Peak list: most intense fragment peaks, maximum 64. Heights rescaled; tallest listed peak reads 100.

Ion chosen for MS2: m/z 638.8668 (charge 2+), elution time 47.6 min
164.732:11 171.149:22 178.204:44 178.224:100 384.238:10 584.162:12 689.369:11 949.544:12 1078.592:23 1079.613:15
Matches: {"VVEYVK[GG]GLQK": "weak, 50%", "VVEYVKGLQK[GG]": "very weak, 10%", "other": "weak, 40%"}
The site of the modification is ambiguous.
Fragment annotation for the first candidate: 1078.592 (y_8), 171.149 (a_2), 949.544 (y_7)

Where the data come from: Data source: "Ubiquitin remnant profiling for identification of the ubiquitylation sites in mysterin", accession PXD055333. Sample source (organism): Homo sapiens. Digestion was done with trypsin. Fragmentation: HCD; instrument: Orbitrap Fusion Lumos.